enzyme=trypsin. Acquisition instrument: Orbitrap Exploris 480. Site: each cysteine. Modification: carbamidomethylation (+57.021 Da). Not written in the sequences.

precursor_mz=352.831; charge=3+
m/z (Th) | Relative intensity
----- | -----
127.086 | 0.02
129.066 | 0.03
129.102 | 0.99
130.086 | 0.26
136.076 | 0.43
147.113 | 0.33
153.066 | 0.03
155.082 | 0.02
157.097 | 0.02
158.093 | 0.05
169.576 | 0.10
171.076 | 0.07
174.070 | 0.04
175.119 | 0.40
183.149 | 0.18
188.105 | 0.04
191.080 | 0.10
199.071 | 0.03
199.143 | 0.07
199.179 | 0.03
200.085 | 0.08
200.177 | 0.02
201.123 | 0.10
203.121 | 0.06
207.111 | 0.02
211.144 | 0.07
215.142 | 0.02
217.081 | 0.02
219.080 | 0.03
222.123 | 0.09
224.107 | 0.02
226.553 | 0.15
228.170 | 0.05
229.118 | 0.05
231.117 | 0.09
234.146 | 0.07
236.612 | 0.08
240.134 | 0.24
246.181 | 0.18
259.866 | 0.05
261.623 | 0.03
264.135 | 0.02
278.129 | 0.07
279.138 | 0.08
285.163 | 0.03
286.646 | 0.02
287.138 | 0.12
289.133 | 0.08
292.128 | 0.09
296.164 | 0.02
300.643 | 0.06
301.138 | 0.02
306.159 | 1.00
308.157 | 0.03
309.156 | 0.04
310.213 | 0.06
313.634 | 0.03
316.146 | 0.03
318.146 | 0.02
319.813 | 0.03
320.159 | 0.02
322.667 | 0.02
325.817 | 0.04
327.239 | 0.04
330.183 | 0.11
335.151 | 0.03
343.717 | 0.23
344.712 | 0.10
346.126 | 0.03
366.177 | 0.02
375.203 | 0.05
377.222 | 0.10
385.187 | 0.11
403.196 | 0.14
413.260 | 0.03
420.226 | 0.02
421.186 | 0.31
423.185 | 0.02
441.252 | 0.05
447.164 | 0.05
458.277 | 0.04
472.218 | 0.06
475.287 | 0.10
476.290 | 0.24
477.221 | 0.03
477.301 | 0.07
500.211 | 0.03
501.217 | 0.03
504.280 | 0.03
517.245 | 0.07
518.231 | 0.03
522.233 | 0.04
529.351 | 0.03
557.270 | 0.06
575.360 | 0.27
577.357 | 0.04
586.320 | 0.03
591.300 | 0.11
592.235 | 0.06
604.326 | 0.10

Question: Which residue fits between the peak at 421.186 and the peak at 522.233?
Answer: The gap amounts to 101.047; the matching residue is threonine (T) at residue mass 101.048.

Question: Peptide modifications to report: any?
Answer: No reportable modification.

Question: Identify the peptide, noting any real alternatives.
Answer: EKYNTDMR [fairly confident]

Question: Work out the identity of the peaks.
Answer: 136.076: Imm-Y, 158.093: y1-NH3, 175.119: y1, 240.134: b2-H2O, 261.623: y4 2+, 289.133: y2-NH3, 306.159: y2, 403.196: b3-H2O, 421.186: y3, 517.245: b4-H2O, 522.233: y4

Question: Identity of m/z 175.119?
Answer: m/z 175.119 is y1: the last residue (R), charge 1+.

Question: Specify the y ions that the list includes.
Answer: y1, y2, y3 and y4.

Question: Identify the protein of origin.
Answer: Glutamate dehydrogenase (Ferpe_1357, H9UD41), residues 397 to 404.

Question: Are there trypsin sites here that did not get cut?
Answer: Yes, 1: after K2.